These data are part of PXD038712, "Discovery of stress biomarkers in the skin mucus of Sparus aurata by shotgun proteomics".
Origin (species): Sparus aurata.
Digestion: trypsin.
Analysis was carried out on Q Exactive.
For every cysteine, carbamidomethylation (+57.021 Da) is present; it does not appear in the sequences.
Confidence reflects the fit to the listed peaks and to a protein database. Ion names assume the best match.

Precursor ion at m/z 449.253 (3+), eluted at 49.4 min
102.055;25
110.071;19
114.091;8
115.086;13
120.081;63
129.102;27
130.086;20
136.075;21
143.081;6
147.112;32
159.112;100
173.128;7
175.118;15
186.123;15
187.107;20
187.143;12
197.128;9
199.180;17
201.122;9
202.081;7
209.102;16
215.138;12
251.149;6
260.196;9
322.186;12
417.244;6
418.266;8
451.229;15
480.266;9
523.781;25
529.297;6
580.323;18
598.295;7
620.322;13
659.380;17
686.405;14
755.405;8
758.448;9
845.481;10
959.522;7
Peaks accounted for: 175.118: y1 +R; 417.244: y3 +LE; 659.380: y5 +NK; 758.448: y6 +V; 845.481: y7 +S; 959.522: y8 +N; 480.266: y8++; 523.781: y9++ +S; 580.323: y10++ +L; 187.107: b2 +SV; 159.112: a2; 102.055: imm. E
Putative peptide: SVLSNSVNKLER
Posterior probability: 99%
Mods: none
Formula: C56H100N18O20
Backbone bonds with an ion: 8 of 11
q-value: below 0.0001
From protein: Myosin tail domain-containing protein (LOC115593208, A0A671VLB5)
Protein's organism: Sparus aurata
Stretches of unproven order: S1-V2, N8-K9, L10-E11